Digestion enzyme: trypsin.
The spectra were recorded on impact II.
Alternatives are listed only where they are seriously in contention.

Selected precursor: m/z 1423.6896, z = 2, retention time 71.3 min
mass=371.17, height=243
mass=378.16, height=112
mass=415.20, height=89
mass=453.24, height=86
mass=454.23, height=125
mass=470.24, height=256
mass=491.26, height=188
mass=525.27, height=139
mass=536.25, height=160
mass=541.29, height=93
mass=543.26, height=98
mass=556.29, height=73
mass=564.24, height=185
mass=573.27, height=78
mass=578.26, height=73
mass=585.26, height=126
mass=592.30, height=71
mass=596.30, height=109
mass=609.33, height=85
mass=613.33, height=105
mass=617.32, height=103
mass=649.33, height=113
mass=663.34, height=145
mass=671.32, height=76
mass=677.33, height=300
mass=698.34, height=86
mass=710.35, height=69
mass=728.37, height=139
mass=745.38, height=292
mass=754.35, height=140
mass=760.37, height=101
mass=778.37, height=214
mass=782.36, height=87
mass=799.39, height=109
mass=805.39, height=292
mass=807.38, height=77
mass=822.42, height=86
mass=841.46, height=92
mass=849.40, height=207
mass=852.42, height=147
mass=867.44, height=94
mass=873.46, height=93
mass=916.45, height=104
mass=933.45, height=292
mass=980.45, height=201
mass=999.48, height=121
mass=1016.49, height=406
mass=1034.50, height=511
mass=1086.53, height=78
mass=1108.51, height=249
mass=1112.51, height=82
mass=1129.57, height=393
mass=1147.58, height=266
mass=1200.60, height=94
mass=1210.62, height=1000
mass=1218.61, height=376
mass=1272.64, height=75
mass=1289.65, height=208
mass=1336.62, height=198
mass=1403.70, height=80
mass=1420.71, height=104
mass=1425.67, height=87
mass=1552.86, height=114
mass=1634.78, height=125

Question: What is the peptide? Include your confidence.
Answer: NQQVDLTAENVAQVDLGAMADATGTGTR 90%

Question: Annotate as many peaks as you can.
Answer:
mz,ion
470.24,b4
1108.51,y12
371.17,b3
778.37,y8
849.40,y9
980.45,y10
1336.62,y14
491.26,y5
852.42,b8-H2O
663.34,y7
585.26,b5
1634.78,y17
999.48,b9
799.39,b7
760.37,y8-H2O
867.44,y18++
782.36,y16++
698.34,b6
592.30,y6

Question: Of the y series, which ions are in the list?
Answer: y5, y6, y7, y8, y9, y10, y12, y14, y16, y17 and y18.

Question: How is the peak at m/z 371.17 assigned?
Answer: You are looking at b3 at m/z 371.17, which corresponds to the first 3 residues (NQQ), charge 1+.

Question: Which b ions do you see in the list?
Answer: b3, b4, b5, b6, b7 and b9.

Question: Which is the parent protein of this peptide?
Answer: Uncharacterized protein gp29 (gp29, A9J7B2), residues 46 to 73.